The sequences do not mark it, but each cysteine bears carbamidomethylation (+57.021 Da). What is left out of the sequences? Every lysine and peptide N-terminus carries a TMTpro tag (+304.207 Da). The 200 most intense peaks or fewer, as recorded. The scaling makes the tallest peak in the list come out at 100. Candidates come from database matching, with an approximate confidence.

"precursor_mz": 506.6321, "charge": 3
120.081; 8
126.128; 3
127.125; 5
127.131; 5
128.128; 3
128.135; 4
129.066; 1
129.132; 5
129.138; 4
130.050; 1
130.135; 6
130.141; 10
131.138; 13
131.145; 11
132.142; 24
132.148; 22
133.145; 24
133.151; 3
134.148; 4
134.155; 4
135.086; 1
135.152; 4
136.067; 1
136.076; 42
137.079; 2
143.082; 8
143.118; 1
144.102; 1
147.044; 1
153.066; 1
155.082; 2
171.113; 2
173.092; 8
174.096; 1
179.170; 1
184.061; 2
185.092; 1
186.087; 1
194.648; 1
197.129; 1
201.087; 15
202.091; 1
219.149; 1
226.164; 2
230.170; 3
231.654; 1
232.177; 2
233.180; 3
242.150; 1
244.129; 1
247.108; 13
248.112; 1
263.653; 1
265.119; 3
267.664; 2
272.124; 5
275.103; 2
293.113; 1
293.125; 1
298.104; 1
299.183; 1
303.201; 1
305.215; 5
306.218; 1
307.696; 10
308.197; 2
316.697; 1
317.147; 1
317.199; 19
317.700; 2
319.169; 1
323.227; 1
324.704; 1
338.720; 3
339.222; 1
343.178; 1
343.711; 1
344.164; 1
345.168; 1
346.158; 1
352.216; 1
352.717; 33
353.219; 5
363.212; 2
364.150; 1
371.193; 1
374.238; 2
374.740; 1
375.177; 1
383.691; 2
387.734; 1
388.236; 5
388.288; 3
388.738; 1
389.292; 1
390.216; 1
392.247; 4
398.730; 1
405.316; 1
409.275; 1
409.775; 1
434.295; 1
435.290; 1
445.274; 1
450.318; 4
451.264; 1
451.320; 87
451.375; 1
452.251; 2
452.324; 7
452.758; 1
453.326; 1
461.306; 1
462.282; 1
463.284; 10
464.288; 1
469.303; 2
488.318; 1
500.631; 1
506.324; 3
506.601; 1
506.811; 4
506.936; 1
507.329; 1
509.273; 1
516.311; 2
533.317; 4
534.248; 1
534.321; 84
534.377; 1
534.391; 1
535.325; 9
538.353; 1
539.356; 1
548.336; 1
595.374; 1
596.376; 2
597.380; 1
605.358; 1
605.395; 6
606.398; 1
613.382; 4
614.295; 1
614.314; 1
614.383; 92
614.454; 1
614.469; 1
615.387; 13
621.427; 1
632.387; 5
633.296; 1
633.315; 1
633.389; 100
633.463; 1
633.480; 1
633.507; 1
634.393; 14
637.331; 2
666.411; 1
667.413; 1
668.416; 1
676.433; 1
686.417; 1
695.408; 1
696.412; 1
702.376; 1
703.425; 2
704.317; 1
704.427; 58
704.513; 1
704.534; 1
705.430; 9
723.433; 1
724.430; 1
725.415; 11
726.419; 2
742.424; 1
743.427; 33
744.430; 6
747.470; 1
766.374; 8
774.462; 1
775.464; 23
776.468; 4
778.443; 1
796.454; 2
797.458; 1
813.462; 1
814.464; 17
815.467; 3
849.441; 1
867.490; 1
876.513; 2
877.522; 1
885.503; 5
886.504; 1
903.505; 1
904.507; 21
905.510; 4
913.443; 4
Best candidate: SAAVAAEYK - 0.99
Elemental formula: C56[13C]14H114N12[15N]4O20
Monoisotopic mass: 1516.8746 Da
Share of listed intensity explained: 81%
Cleavages seen: 8 of 8
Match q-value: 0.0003
Species: Mus musculus
Measured neutral mass: 1516.874 Da
Cleavage: one end was not made by the enzyme
Fragment assignments:
- y1, 451.320
- y1^2, 226.164
- y2, 614.383
- y2^2, 307.696
- y3, 743.427
- y4, 814.464
- y5, 885.503
- b1, 392.247
- b2, 463.284
- b3, 534.321
- b4, 633.389
- b5, 704.427
- b6, 775.464
- b7, 904.507
- y1-NH3, 434.295
- y2-H2O, 596.376
- y2-NH3^2, 299.183
- y3-H2O, 725.415
- y3-H2O^2, 363.212
- y4-H2O, 796.454
- y4-H2O^2, 398.730
- y5-H2O, 867.490
- b2-H2O, 445.274
- b3-H2O, 516.311
- b5-H2O, 686.417
- a2, 435.290
- a4, 605.395
- a5, 676.433
- a6, 747.470
- a7, 876.513
- parent-H2O^3, 500.631
- int AA, 143.082
- int AV-CO, 143.118
- int AV, 171.113
- int AE-CO, 173.092
- int AE, 201.087
- int AAV, 242.150
- int EY-CO, 265.119
- int AAE, 272.124
- int EY-H2O, 275.103
- int EY, 293.113
- int AEY, 364.150
- int VAAE, 371.193
- imm(Y), 136.076
- intact tag, 305.215
- tag reporter, 126.128
- tag reporter, 127.125
- tag reporter, 127.131
- tag reporter, 128.128
- tag reporter, 128.135
- tag reporter, 129.132
- tag reporter, 129.138
- tag reporter, 130.135
- tag reporter, 130.141
- tag reporter, 131.138
- tag reporter, 131.145
- tag reporter, 132.142
- tag reporter, 132.148
- tag reporter, 133.145
- tag reporter, 133.151
- tag reporter, 134.148
- tag reporter, 134.155
- tag reporter, 135.152
- imm(Y) 13C, 137.079
- int AE-CO 13C, 174.096
- int AE 13C, 202.091
- intact tag 13C, 306.218
- y2^2 13C, 308.197
- y1 13C, 452.324
- y1 13C2, 453.326
- b2 13C, 464.288
- b3 13C, 535.325
- y2-H2O 13C, 597.380
- a4 13C, 606.398
- y2 13C, 615.387
- b5 13C, 705.430
- y3-H2O 13C, 726.419
- y3 13C, 744.430
- b6 13C, 776.468
- y4-H2O 13C, 797.458
- y4 13C, 815.467
- a7 13C, 877.522
- y5 13C, 886.504
- b7 13C, 905.510

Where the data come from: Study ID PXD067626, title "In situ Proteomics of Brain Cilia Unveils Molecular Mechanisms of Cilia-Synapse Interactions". The sample comes from Mus musculus. Sample conditions: extract: streptavidin-enriched biotinylated proteins; fraction: fraction 5. Protease for the digest: trypsin. Fragmentation: HCD.